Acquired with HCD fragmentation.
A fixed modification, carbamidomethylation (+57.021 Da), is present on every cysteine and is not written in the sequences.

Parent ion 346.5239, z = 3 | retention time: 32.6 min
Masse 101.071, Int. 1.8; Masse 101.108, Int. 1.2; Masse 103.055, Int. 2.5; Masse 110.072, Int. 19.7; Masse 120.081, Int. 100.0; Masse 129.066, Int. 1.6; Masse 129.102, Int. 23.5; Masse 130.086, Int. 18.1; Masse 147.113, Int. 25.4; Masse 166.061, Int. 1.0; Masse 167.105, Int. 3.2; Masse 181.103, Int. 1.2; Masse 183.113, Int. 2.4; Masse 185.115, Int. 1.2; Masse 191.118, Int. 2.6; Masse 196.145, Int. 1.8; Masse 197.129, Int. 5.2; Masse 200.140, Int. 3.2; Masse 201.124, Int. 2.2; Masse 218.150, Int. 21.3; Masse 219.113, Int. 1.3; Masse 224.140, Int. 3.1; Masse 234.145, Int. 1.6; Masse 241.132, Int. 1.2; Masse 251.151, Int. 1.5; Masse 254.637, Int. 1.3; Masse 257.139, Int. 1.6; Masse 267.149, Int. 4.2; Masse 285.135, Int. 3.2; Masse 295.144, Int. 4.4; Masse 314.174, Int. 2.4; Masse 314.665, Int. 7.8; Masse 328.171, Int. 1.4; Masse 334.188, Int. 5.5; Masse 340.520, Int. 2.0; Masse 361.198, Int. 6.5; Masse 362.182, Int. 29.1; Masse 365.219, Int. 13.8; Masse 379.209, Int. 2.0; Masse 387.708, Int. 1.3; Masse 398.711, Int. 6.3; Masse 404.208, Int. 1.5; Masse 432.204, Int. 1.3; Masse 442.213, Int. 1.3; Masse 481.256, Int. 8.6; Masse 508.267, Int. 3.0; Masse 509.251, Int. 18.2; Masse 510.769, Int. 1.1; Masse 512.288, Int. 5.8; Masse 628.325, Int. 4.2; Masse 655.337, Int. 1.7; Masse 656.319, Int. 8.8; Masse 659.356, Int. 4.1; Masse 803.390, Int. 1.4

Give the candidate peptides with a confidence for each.
QIHFFFAK
Conf.: 99%

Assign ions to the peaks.
147.113 -> y(1) | 218.150 -> y(2) | 365.219 -> y(3) | 183.113 -> y(3)++ | 512.288 -> y(4) | 659.356 -> y(5) | 398.711 -> y(6)++ | 379.209 -> b(3) | 129.102 -> y(1)-H2O | 130.086 -> y(1)-NH3 | 200.140 -> y(2)-H2O | 201.124 -> y(2)-NH3 | 224.140 -> b(2)-H2O | 361.198 -> b(3)-H2O | 362.182 -> b(3)-NH3 | 181.103 -> b(3)-H2O++ | 508.267 -> b(4)-H2O | 509.251 -> b(4)-NH3 | 254.637 -> b(4)-H2O++ | 655.337 -> b(5)-H2O | 656.319 -> b(5)-NH3 | 328.171 -> b(5)-H2O++ | 803.390 -> b(6)-NH3 | 101.071 -> a(1) | 340.520 -> parent-H2O+++ | 191.118 -> int FA-CO | 219.113 -> int FA | 251.151 -> int IH | 257.139 -> int HF-CO | 267.149 -> int FF-CO | 285.135 -> int HF | 295.144 -> int FF | 432.204 -> int HFF | 442.213 -> int FFF | 101.108 -> Imm-K | 110.072 -> Imm-H | 120.081 -> Imm-F